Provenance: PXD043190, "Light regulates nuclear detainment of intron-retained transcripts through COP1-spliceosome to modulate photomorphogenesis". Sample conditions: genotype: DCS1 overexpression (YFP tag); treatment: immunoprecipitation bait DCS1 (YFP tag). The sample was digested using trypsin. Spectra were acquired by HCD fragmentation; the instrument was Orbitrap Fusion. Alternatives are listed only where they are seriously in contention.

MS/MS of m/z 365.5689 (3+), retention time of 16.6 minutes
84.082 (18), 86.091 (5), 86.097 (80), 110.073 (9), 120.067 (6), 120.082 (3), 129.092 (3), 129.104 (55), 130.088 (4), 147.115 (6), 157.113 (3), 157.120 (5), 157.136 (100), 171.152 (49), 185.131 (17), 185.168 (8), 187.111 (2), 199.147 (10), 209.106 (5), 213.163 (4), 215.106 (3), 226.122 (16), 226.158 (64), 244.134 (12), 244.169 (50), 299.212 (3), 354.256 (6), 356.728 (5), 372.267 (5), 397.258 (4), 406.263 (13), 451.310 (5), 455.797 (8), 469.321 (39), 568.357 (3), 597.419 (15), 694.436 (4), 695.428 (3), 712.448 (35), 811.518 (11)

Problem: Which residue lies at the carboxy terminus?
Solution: That is lysine (K).

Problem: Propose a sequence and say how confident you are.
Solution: AIVVDKPKPK
ID confidence: 0.99

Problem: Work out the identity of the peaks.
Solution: 147.12 [y1], 244.17 [y2], 372.27 [y3], 469.32 [y4], 597.42 [y5], 299.21 [y5(2+)], 712.45 [y6], 356.73 [y6(2+)], 811.52 [y7], 406.26 [y7(2+)], 455.80 [y8(2+)], 185.13 [b2], 129.10 [y1-H2O], 130.09 [y1-NH3], 226.16 [y2-H2O], 354.26 [y3-H2O], 451.31 [y4-H2O], 694.44 [y6-H2O], 397.26 [y7-H2O(2+)], 157.14 [a2], 171.15 [int(VV-CO)], 185.17 [int(IV-CO)], 187.11 [int(VD-CO)], 199.15 [int(VV)], 213.16 [int(IV)], 215.11 [int(VD)], 244.13 [int(DK)], 84.08 [immonium K-NH3], 86.10 [immonium L/I]

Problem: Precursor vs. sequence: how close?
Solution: That is an error of -1.0 ppm, since the calculated m/z is 365.5693.

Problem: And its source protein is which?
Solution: Chaperonin 60 subunit alpha 1, chloroplastic (CPN60A1, P21238), residues 565 to 574; the same sequence is also encoded elsewhere (other genes: 2).

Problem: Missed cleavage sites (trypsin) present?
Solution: It has none.

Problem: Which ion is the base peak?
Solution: Identity of m/z 157.136: a2 - the first 2 residues (AI), charge 1+, minus CO.